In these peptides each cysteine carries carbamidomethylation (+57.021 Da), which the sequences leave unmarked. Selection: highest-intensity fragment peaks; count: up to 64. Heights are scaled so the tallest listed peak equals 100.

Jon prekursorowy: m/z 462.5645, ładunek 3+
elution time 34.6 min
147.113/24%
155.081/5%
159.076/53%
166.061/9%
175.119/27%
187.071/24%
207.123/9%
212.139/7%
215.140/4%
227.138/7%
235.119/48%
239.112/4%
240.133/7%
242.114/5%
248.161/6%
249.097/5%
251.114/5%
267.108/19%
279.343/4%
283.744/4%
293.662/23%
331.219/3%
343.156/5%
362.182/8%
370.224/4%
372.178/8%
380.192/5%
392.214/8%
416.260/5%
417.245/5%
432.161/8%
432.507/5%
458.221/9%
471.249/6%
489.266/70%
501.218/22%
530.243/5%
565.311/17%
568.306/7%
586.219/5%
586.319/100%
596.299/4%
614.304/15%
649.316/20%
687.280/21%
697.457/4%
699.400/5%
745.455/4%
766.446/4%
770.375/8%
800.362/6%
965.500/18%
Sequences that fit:
1. GEPHHELPPGSTK | very strong
Error: -1.3 ppm
Cleavages seen: 8 of 12
Species: Homo sapiens
Residues the ladder does not order: G1-E2, P3-H4, H5-E6, G10-S11
Matched peaks:
147.113	y1
155.081	internal PG
159.076	a2
187.071	b2
207.123	internal PH-CO
235.119	internal PH
239.112	internal HE-CO
242.114	internal PGS
248.161	y2
249.097	internal HE-H2O
267.108	internal HE
293.662	y6 2+
362.182	internal HEL-H2O
372.178	internal PHH
380.192	internal HEL
392.214	y4
471.249	y5-H2O
489.266	y5
501.218	internal EPHH
568.306	y6-H2O
586.319	y6
614.304	internal PHHEL
687.280	b6
699.400	y7
800.362	b7
965.500	y9

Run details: The biological material was derived from Homo sapiens. The sample: material: primary meningeal cells; extract: tryptic digest, total proteome. Protease used: trypsin. Source instrument: Q Exactive HF.